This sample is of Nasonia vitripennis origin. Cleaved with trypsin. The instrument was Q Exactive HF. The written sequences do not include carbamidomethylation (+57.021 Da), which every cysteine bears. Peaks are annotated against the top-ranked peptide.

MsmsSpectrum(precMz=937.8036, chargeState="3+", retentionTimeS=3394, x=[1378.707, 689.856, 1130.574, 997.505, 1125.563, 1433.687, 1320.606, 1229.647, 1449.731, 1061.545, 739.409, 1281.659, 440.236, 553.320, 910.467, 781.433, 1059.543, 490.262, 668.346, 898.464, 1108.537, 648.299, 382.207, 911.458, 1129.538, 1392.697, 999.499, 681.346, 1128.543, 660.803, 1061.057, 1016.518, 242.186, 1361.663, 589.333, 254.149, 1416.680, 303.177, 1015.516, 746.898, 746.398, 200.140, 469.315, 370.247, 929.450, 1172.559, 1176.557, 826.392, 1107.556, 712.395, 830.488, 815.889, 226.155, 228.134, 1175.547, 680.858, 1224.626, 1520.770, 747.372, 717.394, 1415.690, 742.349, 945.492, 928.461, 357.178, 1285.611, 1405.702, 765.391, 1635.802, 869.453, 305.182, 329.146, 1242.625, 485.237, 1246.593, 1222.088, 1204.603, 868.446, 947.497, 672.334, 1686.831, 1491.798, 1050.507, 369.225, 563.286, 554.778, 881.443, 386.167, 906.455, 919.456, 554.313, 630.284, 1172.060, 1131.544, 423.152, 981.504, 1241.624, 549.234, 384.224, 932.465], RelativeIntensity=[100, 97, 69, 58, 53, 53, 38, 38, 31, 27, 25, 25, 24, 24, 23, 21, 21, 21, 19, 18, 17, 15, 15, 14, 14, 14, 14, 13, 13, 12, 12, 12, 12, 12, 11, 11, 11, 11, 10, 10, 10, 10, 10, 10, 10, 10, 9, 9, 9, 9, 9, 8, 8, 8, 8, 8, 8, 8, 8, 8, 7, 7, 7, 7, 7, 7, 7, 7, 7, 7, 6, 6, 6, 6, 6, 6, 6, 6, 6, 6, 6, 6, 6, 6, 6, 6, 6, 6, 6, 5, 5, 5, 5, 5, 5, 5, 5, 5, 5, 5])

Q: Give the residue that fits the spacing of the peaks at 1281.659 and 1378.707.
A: The observed gap, 97.048, agrees with the residue mass of proline (P), 97.053.

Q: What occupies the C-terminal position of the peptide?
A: That is arginine (R).

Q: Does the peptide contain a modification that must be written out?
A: Modifications to report: none.

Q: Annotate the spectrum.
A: y2 +QR at 303.18, y3 +H at 440.24, y4 +I at 553.32, y5 +D at 668.35, y6 +L at 781.43, y7 +E at 910.47, y8 +S at 997.51, y9 +Q at 1125.56, y9^2 at 563.29, y10 +V at 1224.63, y11 +G at 1281.66, y12 +P at 1378.71, y12^2 at 689.86, y13 +L at 1491.80, y13^2 at 746.40, y19^2 at 1050.51, y21^2 +NE at 1172.06, y23^2 +QV at 1285.61, b2 +LK at 242.19, b3 +Q at 370.25, b4 +V at 469.32, b6 +NE at 712.40, b8 +AD at 898.46, b12 at 1320.61, b12^2 at 660.80, b13 +L at 1433.69, b16 +PGV at 1686.83, y9-H2O at 1107.56, y9-NH3 at 1108.54, y9-NH3^2 at 554.78, y12-NH3 at 1361.66, y12-H2O^2 at 680.86, y12-NH3^2 at 681.35, b4-H2O^2 at 226.16, b8-NH3 at 881.44, b13-H2O at 1415.69, b13-NH3 at 1416.68, b23-NH3^2 at 1246.59, a13 at 1405.70, internal QV-CO at 200.14, internal QV at 228.13, internal PGV at 254.15, internal PGVQ at 382.21, internal DYGS at 423.15, y13^2 isotope at 746.90, y21^2 isotope at 1172.56

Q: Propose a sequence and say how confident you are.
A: LKQVNEADYGSDLPGVQSELDIHQR
Certainty: 99%
Other candidates: none found

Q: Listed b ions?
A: b2, b3, b4, b6, b8, b12, b13 and b16.

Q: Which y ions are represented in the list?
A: y2, y3, y4, y5, y6, y7, y8, y9, y10, y11, y12, y13, y19, y21 and y23.